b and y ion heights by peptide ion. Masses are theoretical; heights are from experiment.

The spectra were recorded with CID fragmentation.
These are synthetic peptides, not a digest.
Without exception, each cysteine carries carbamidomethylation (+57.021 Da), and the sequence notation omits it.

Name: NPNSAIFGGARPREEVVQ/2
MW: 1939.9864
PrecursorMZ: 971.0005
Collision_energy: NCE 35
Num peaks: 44
326.146 1 b3
345.213 1 y3
413.178 1 b4
474.256 1 y4
484.215 4 b5
542.299 1 y9^2+
543.278 1 b11^2+
570.810 1 y10^2+
597.299 5 b6
599.320 1 y11^2+
603.298 1 y5
669.855 10 b13^2+
672.855 2 y12^2+
729.397 5 y13^2+
734.376 19 b14^2+
744.367 5 b7
759.400 3 y6
764.915 3 y14^2+
798.898 65 b15^2+
801.389 8 b8
808.431 15 y15^2+
848.432 39 b16^2+
856.452 53 y7
858.410 4 b9
865.453 32 y16^2+
897.966 100 b17^2+
913.979 12 y17^2+
929.448 4 b10
1012.553 2 y8
1083.591 3 y9
1085.549 22 b11
1140.612 4 y10
1182.601 5 b12
1197.633 5 y11
1338.703 1 b13
1344.702 3 y12
1457.786 4 y13
1467.745 1 b14
1528.823 1 y14
1596.788 1 b15
1615.855 1 y15
1695.856 1 b16
1729.898 1 y16
1794.925 1 b17

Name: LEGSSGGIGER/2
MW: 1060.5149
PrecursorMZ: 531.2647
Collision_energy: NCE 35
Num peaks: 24
175.119 2 y1
243.134 28 b2
266.148 1 y5^2+
300.155 5 b3
304.162 2 y2
338.175 1 y7^2+
361.183 16 y3
381.691 1 y8^2+
387.187 5 b4
410.201 3 y9^2+
474.219 10 b5
474.267 10 y4
474.723 10 y10^2+
531.241 1 b6
531.289 1 y5
588.262 21 b7
588.310 21 y6
675.342 21 y7
701.346 4 b8
758.368 1 b9
762.374 8 y8
819.396 100 y9
887.411 2 b10
948.438 5 y10

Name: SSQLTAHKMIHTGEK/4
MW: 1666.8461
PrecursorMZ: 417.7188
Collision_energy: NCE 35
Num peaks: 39
147.113 7 y1
167.092 1 y3^2+
175.071 10 b2
217.616 1 y4^2+
276.155 1 y2
285.156 1 b8^3+
286.145 1 y5^2+
303.130 2 b3
315.173 1 y8^3+
333.177 1 y3
342.687 1 y6^2+
360.859 2 y9^3+
363.182 1 b7^2+
384.538 4 y10^3+
408.208 6 y7^2+
412.217 8 b11^3+
418.220 1 y11^3+
434.225 2 y4
445.899 1 b12^3+
455.915 29 y12^3+
464.907 1 b13^3+
472.255 3 y8^2+
492.750 100 b9^2+
498.601 57 y13^3+
507.921 4 b14^3+
517.262 2 b5
527.612 20 y14^3+
540.785 1 y9^2+
549.292 1 b10^2+
571.283 2 y5
576.303 4 y10^2+
588.299 1 b6
617.822 1 b11^2+
626.827 5 y11^2+
684.367 1 y6
696.856 1 b13^2+
725.358 1 b7
815.408 1 y7
943.503 1 y8

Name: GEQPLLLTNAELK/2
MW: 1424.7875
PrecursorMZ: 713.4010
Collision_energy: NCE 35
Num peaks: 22
260.197 2 y2
315.130 11 b3
389.239 2 y3
412.183 1 b4
460.277 3 y4
525.267 6 b5
556.340 11 y10^2+
574.320 11 y5
620.369 31 y11^2+
638.351 28 b6
675.367 37 y6
751.435 29 b7
788.451 44 y7
852.483 8 b8
901.535 19 y8
966.525 2 b9
1014.619 3 y9
1037.563 3 b10
1111.672 100 y10
1166.605 5 b11
1239.731 1 y11
1279.689 6 b12

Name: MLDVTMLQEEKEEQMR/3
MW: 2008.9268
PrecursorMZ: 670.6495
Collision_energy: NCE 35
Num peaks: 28
245.132 8 b2
282.134 1 y4^2+
306.159 1 y2
360.159 10 b3
434.218 1 y3
459.227 5 b4
475.224 1 y7^2+
560.275 1 b5
563.261 3 y4
603.775 4 y9^2+
660.317 9 y10^2+
691.315 2 b6
692.303 3 y5
725.837 9 y11^2+
776.361 34 y12^2+
788.865 1 b13^2+
804.399 2 b7
820.398 1 y6
825.895 13 y13^2+
852.895 1 b14^2+
883.408 100 y14^2+
918.415 1 b15^2+
932.458 1 b8
939.950 15 y15^2+
949.441 2 y7
1061.501 1 b9
1078.483 1 y8
1190.543 1 b10